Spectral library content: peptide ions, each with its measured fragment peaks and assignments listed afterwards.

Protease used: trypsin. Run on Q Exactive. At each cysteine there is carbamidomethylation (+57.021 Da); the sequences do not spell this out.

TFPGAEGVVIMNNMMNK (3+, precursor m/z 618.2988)
101.070 24
102.056 6 imm(E)
104.054 33 imm(M)
110.072 6
111.432 2
115.087 2
118.193 2
120.082 70 imm(F)
127.086 2
129.066 6
129.103 50 y1-18
129.462 2
130.087 18 y1-17
136.076 33
141.067 2
143.118 4
147.113 18 y1
155.082 20
157.134 4
158.094 4
169.134 9
172.109 3
173.093 3
175.119 6
176.108 9
177.102 2
185.166 7
186.088 4
187.072 4
187.146 18
196.144 11
197.129 13
198.125 2
199.181 2
201.123 3
209.092 3
214.156 4
215.139 14
217.136 12
221.129 100 a2
224.139 4
225.123 3
226.119 33 PGA internal
229.093 14
229.155 17
235.108 5
240.136 4
244.129 3 y2-17
246.091 15
249.124 10 b2
259.123 13
261.156 23 y2
286.140 3 EGV internal
288.204 7
309.156 5
317.176 16
337.151 5
343.107 7
355.163 27 PGAE internal
357.175 5 AEGV internal
360.137 32 MNN internal
392.196 14 y3
394.171 3
412.183 16 PGAEG internal
432.258 4
442.391 5
483.256 23
489.253 4
491.175 6 MNNM internal
511.254 34 PGAEGV internal
523.236 6 y4
539.287 3
547.211 3
582.329 6
610.321 23
622.219 4
624.266 5
637.285 6 y5
642.281 5 b7-18
727.782 4
742.557 3
751.319 19 y6
882.364 18 y7
995.439 4 y8
1094.514 6 y9
1686.884 5
Est. probability: 0.99

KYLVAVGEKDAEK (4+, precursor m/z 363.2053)
101.072 2
101.108 4 a1
102.055 11 imm(E)
110.072 13
120.081 11
124.039 2
127.087 6
127.751 2
129.103 100 y1-18
130.087 34 y1-17
136.076 35 imm(Y)
141.066 9
143.118 37
145.097 7
147.113 41 y1
149.024 2
155.118 8
157.097 2
159.077 16
171.113 3
173.092 3
173.129 4
174.967 3
175.119 9
183.149 8
185.164 3
187.071 12
187.144 4
195.112 4
197.166 11
199.109 2
209.092 2
215.139 3
222.124 2
223.109 10
226.118 3
240.134 11
244.129 3
244.166 12
247.144 4
249.160 10
250.943 10
251.048 32
257.163 2
258.145 11 y2-18
264.175 2
268.954 26
274.157 3 b2-18
275.138 2 b2-17
276.156 2 y2
295.632 2
302.465 2
313.362 2
318.163 2
318.662 2
332.674 3
333.170 5
347.193 12 y3
351.176 8 y6-18^2+
354.180 4
355.160 3
370.211 2
377.260 3 a3
384.226 4
387.238 17 b3-18
405.250 23 b3
412.179 3
426.198 3
430.196 6 GEKD internal
438.231 3 y8^2+
442.797 4
444.211 3 y4-18
445.202 3
462.219 14 y4
476.284 3
501.234 2
504.318 5 b4
532.883 2
551.337 5
563.296 3
572.301 3 y5-18
575.357 4 b5
590.319 17 y5
630.272 3
776.378 46 y7
840.774 3
1077.050 4
Est. probability: 0.99

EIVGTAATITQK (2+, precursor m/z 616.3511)
101.072 3 imm(Q)
102.055 7 a1
105.066 4
110.072 4
127.087 8
129.066 12
129.103 15 y1-18
130.087 7 y1-17
133.043 12
136.076 4
141.067 1 GT-18 internal
145.097 3 TA-28 internal
147.113 12 y1
155.082 2 TA-18 internal
155.118 2
157.098 5 VG internal
159.077 2 GT internal
170.118 5
173.093 4 TA internal
173.129 5
175.119 5
183.114 2
184.108 2
185.092 2
185.166 2
187.144 4
197.129 19
199.108 1
200.138 1
201.124 7
212.104 8
215.140 100 a2
226.119 5
229.120 2
230.060 5
234.146 9
237.156 1
240.135 8
243.135 30 b2
248.069 3
252.136 2
257.161 6 y2-18
258.055 2
258.145 15 y2-17
275.081 4
275.172 5 y2
283.139 1
296.198 2
301.150 2 GTAA internal
311.173 2
315.166 2
316.188 2 TIT internal
323.174 2
324.193 4 b3-18
327.167 2
343.145 5
356.195 1
359.194 1 y3-17
366.178 1
369.215 3
376.220 30 y3
379.724 2
384.189 7
394.210 4
402.198 1
404.251 1
408.231 3 y8-18^2+
412.220 2
419.720 1
436.747 2 y9-18^2+
449.241 8
459.220 9
461.276 11
464.251 2
469.280 2
483.254 2
489.307 8 y4
497.271 5
500.357 1
507.296 2
515.281 1
525.300 1
574.355 4
580.311 1
587.517 1
590.355 11 y5
596.346 2
598.320 1
657.369 1
661.390 23 y6
732.424 11 y7
758.441 33
833.472 5 y8
872.486 9 y9-18
873.472 3 y9-17
890.499 15 y9
891.491 7
971.565 2 y10-18
989.563 9 y10
1032.512 2
Est. probability: 0.99

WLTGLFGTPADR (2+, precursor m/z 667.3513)
110.072 7
120.081 55 imm(F)
129.103 19
130.065 30
130.087 4
132.081 12
136.076 17
141.102 9 PA-28 internal
144.081 13
147.113 8
158.093 6 y1-17
159.077 9 TG internal
159.092 68 imm(W)
167.055 8
169.098 4 PA internal
170.060 11
171.113 6 GL internal
173.056 10
175.120 76 y1
187.087 21
187.145 7 LT-28 internal
197.129 15 LT-18 internal
198.128 5
199.071 4
199.107 4 TP internal
200.144 40
201.124 5
203.104 5
205.097 4 FG internal
215.139 8 LT internal
225.044 5
227.154 13
230.114 3
233.165 3
238.123 4
239.095 5
244.093 11
245.129 3
254.150 11
255.150 57
260.197 2
262.087 2
268.166 3
272.178 75 a2
273.118 4 y2-17
283.144 10
284.125 10 PAD internal
285.010 4
285.228 9
288.204 3
290.080 3
300.173 15 b2
301.151 2
312.170 3
325.187 2
341.018 3
355.069 3
357.245 2
359.030 43
366.182 2
398.203 4
401.219 3 b3
424.189 3
441.210 23 y4-17
443.162 5
458.239 34 b4
488.282 5
519.903 2
559.285 6 y5
587.352 3
598.291 3 y6-18
616.305 47 y6
671.072 4
700.441 5
723.410 3
745.363 3 y7-18
763.376 65 y7
828.495 7
830.371 3
876.462 15 b8
929.542 15
933.482 46 y9
949.899 3
959.498 3
990.499 6
1034.529 100 y10
1092.589 7
1147.602 11 y11
Est. probability: 0.99